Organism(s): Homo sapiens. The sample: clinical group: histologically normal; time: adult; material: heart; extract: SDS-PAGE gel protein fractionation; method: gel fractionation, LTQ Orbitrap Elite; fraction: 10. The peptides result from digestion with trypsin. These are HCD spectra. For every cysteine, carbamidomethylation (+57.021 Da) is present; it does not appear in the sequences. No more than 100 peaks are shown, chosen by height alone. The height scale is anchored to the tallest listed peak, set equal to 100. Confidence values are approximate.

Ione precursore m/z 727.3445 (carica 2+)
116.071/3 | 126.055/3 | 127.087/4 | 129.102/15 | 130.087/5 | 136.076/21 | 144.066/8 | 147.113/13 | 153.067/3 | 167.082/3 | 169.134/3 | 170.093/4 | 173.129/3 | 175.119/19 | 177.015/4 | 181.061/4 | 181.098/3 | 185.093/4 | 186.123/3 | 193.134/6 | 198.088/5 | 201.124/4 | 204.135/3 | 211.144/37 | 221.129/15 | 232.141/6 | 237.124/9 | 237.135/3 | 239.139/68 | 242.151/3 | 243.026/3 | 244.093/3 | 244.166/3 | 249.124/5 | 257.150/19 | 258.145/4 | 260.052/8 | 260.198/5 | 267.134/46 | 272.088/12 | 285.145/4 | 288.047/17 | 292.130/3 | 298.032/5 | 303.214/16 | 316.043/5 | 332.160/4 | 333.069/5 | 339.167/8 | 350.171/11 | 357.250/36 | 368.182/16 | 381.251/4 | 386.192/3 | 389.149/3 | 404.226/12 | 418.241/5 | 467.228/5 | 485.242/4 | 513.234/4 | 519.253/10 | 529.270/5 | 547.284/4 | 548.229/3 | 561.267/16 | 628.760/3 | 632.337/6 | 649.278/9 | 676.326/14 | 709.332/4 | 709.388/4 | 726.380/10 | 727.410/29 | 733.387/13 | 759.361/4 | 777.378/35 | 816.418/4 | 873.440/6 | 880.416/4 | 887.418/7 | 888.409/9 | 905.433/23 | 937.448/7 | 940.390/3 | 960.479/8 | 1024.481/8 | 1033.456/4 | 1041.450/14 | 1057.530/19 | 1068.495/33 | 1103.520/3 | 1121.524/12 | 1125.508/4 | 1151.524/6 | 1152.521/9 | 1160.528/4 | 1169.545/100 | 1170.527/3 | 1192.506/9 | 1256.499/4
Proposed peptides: {"(+42.01)-ELTYQTEEDRK": "99%"}
Mods: acetylation on the N-terminus
Monoisotopic mass: 1452.6733 Da
Error: +0.8 ppm
Backbone bonds with an ion: 9 of 10
Observed mass: 1452.674 Da
Order not fixed by the main ion series: E1-L2
Fragment annotation:
1169.545	y9
267.134	b2-H2O
777.378	y6
1068.495	y8
905.433	y7
136.076	immonium Y
257.150	a2
368.182	b3-H2O
303.214	y2
129.102	y1-H2O
676.326	y5
147.113	y1
1152.521	y9-NH3
888.409	y7-NH3
144.066	a1
887.418	y7-H2O
1151.524	y9-H2O
418.241	y3
130.087	y1-NH3
529.270	y4-H2O
547.284	y4
285.145	b2
759.361	y6-H2O
292.130	int. YQ
386.192	b3